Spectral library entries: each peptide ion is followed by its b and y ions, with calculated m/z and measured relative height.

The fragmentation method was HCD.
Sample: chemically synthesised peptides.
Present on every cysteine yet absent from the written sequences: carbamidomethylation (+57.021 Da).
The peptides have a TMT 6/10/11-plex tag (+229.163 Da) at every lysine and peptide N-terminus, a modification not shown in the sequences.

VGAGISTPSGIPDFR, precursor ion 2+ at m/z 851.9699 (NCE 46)
175.119 38 y1
322.187 100 y2
329.239 18 b1
386.260 19 b2
437.214 1 y3
457.297 16 b3
514.319 33 b4
534.267 5 y4
627.403 12 b5
704.373 2 y6
714.435 10 b6
815.482 5 b7
888.457 3 y8
1056.589 1 b10

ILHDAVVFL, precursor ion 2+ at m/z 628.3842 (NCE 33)
279.170 11 y2
343.254 1 b1
354.716 27 b4(2+)
390.234 100 b5(2+)
439.768 68 b6(2+)
456.338 2 b2
489.303 14 b7(2+)
593.397 2 b3
708.424 3 b4
779.461 5 b5
878.530 7 b6
977.598 4 b7

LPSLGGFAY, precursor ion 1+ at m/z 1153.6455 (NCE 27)
343.254 42 b1
440.307 3 b2
527.339 9 b3
627.314 3 y6
640.423 26 b4
697.445 14 b5
714.346 1 y7
754.466 13 b6
811.398 100 y8
901.534 40 b7
972.572 47 b8

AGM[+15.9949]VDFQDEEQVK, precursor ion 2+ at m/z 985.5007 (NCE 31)
301.207 34 b1
358.229 12 b2
376.276 100 y1
475.344 35 y2
505.264 16 b3
603.403 43 y3
604.333 14 b4
719.360 56 b5
732.445 34 y4
861.488 82 y5
866.428 12 b6
994.487 14 b7
1104.573 21 y7
1109.513 36 b8
1238.556 9 b9
1251.642 88 y8
1366.669 37 y9
1367.599 15 b10
1465.737 13 y10
1495.657 12 b11
1594.726 18 b12
1669.794 9 y12

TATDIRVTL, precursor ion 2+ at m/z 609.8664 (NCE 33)
233.150 5 y2
331.218 5 b1
332.218 1 y3
402.255 3 b2
444.261 11 b6(2+)
444.761 4 y8(2+)
488.319 8 y4
493.795 3 b7(2+)
503.303 2 b3
544.319 6 b8(2+)
601.403 95 y5
618.330 100 b4
731.414 2 b5
888.515 2 y8

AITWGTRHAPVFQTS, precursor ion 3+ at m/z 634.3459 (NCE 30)
106.050 4 y1
207.098 26 y2
301.207 3 b1
335.156 5 y3
414.291 2 b2
482.225 2 y4
508.298 7 b7(2+)
515.339 2 b3
576.827 13 b8(2+)
612.346 72 b9(2+)
660.872 13 b10(2+)
678.346 3 y6
701.418 2 b4
710.407 100 b11(2+)
783.941 85 b12(2+)
847.970 40 b13(2+)
1223.685 1 b9

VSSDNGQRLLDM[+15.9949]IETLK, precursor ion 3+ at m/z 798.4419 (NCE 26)
329.239 15 b1
376.276 26 y1
416.271 4 b2
489.360 10 y2
503.303 3 b3
537.281 9 b8(2+)
590.407 16 y3
593.823 3 b9(2+)
604.344 1 y8(2+)
618.330 36 b4
650.365 4 b10(2+)
707.878 100 b11(2+)
719.450 12 y4
732.373 4 b5
781.396 3 b12(2+)
831.477 1 y12(2+)
832.534 6 y5
837.938 2 b13(2+)
888.498 18 y13(2+)
902.459 5 b14(2+)
917.453 2 b7
979.570 17 y6
989.527 2 y15(2+)
1009.525 3 b16(2+)
1033.043 9 y16(2+)
1094.596 3 y7
1414.749 3 b11

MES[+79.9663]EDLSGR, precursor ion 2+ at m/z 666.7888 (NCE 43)
175.119 84 y1
232.140 16 y2
319.172 18 y3
361.211 33 b1
432.257 100 y4
490.253 20 b2
547.283 16 y5
676.326 3 y6
901.321 3 b5

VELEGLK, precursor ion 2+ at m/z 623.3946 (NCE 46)
329.239 54 b1
376.276 45 y1
458.281 100 b2
459.279 10 y6(2+)
489.360 11 y2
546.381 28 y3
571.365 24 b3
675.424 12 y4
700.408 23 b4
757.429 23 b5
788.508 7 y5
870.513 3 b6
917.551 6 y6

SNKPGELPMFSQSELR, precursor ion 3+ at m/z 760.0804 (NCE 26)
175.119 19 y1
288.203 39 y2
317.202 6 b1
394.755 30 b3(2+)
431.245 5 b2
471.792 6 b5(2+)
536.314 60 b6(2+)
547.769 12 y9(2+)
592.856 100 b7(2+)
604.311 3 y10(2+)
641.382 4 b8(2+)
706.902 24 b9(2+)
719.368 14 y6
780.436 14 b10(2+)
823.952 10 b11(2+)
866.437 12 y7
887.982 11 b12(2+)
924.498 7 y14(2+)
931.498 8 b13(2+)
981.519 8 y15(2+)
996.019 44 b14(2+)
997.477 8 y8
1052.561 16 b15(2+)
1071.620 7 b6
1094.530 56 y9
1207.614 13 y10
1490.731 8 y13

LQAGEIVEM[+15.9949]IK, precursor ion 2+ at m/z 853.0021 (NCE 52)
343.254 100 b1
376.276 36 y1
471.313 69 b2
489.360 8 y2
542.350 24 b3
599.371 30 b4
728.414 51 b5
841.498 11 b6
940.567 3 b7
1069.609 1 b8